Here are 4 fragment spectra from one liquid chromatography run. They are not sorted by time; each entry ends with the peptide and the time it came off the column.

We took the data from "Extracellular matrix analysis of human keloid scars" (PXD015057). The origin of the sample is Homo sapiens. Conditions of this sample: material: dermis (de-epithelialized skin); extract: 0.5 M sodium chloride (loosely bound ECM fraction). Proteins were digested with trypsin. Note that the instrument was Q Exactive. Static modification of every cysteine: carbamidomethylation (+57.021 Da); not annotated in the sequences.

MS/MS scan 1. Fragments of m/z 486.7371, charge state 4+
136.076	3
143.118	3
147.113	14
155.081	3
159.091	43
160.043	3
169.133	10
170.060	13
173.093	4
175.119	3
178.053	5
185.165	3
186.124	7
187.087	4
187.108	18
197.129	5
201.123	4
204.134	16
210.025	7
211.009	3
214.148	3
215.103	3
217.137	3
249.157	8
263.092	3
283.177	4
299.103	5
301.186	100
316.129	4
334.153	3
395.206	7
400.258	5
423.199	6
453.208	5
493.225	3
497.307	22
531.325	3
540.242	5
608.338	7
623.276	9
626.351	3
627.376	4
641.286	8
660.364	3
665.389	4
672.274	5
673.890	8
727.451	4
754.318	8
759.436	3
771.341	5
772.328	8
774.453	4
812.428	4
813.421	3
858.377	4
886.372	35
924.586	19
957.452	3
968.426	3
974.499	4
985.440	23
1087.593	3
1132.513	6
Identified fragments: {"y3": 301.186, "immonium W": 159.091, "b8": 886.372, "b9": 985.440, "y5": 497.307, "a2": 187.108, "y2": 204.134, "y1": 147.113, "internal PV-28": 169.133, "b6-18": 623.276, "b7": 772.328, "b7-18": 754.318, "y5^2+": 249.157, "b6": 641.286, "y6-18": 608.338, "y2-18": 186.124, "b10": 1132.513, "b4": 453.208, "internal PV": 197.129, "y4": 400.258, "b5": 540.242, "y7": 812.428, "y3-18": 283.177, "internal WE": 316.129, "a8": 858.377, "internal VT": 201.123, "internal FW": 334.153, "b9^2+": 493.225, "b2": 215.103, "y6": 626.351, "internal PG": 155.081}
Match: DVTHSTMNVFWEPVPGK (prob. 0.99)
tR = 56.7 min

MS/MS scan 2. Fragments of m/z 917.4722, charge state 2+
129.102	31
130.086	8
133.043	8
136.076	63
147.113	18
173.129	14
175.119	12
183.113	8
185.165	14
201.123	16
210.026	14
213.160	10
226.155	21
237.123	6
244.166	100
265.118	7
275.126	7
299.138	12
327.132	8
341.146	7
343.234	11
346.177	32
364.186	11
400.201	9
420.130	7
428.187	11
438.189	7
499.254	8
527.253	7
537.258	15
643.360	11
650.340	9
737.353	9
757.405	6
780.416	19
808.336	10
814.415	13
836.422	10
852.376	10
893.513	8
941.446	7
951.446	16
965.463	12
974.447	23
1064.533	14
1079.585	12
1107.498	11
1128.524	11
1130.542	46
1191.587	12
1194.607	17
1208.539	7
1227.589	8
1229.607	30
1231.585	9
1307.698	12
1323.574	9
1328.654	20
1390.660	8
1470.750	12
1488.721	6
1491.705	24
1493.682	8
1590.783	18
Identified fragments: {"y2": 244.166, "immonium Y": 136.076, "b3-18": 346.177, "y1-18": 129.102, "b11": 1491.705, "y2-18": 226.155, "b10": 1328.654, "y6": 780.416, "b12": 1590.783, "y1": 147.113, "y9": 1194.607, "b2": 201.123, "internal HHYV": 537.258, "a2": 173.129, "internal YY-28": 299.138, "b9": 1191.587, "y10": 1307.698, "y11": 1470.750, "y8": 1079.585, "y5": 643.360, "y3": 343.234, "b3": 364.186, "internal HYV": 400.201, "b6-18": 737.353, "b2-18": 183.113, "internal YY": 327.132, "y1-17": 130.086, "a4": 499.254, "y7": 893.513, "internal HH": 275.126, "b7": 941.446, "internal HHY": 438.189, "b4": 527.253, "internal TY": 265.118, "internal TY-28": 237.123}
Match: VTYYLDWIHHYVPK (prob. 0.99)
tR = 56.1 min

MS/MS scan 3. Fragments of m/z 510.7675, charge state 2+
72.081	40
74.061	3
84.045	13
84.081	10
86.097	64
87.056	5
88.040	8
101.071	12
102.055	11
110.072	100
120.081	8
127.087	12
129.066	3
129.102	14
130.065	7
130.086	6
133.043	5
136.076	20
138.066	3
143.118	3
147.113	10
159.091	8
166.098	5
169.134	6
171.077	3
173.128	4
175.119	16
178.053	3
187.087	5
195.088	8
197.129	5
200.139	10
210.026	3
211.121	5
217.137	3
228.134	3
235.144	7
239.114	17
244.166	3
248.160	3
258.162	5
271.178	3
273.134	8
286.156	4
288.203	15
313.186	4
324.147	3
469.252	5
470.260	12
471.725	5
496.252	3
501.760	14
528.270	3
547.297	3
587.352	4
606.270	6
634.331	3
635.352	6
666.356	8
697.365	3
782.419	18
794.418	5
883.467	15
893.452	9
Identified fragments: {"immonium H": 110.072, "immonium L/I": 86.097, "y6": 782.419, "b2": 239.114, "y1": 175.119, "y7": 883.467, "y2": 288.203, "parent-18^2+": 501.760, "immonium E-18": 84.045, "immonium E": 102.055, "immonium F": 120.081, "y5": 635.352, "a2": 211.121, "immonium T": 74.061, "y2-17": 271.178}
Match: HTFAFELR (prob. 0.99)
tR = 31.5 min

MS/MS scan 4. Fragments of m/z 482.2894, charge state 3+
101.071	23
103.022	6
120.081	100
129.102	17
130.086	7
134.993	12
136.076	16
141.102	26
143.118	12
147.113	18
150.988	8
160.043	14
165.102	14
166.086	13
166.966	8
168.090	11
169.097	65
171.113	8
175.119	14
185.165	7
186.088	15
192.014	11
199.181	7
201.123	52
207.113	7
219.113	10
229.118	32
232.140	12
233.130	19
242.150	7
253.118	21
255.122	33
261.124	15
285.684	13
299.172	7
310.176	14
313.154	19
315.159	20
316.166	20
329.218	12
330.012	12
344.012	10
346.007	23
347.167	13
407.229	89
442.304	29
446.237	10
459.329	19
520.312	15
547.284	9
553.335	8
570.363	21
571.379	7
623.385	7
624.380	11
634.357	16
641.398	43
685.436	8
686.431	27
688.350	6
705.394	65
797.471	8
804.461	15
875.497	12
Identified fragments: {"y3": 407.229, "y6": 705.394, "b6": 641.398, "b4": 442.304, "immonium Q": 101.071, "b5": 570.363, "y1": 147.113, "y1-18": 129.102, "y5": 634.357, "immonium Y": 136.076, "y4": 520.312, "y7": 804.461, "y2": 310.176, "b5^2+": 285.684, "y8": 875.497, "b3": 329.218, "b5-17": 553.335, "y1-17": 130.086, "b6-18": 623.385, "internal QAV": 299.172, "internal AVA": 242.150}
Match: KSLLQAVANLPYK (prob. 0.99)
tR = 48.9 min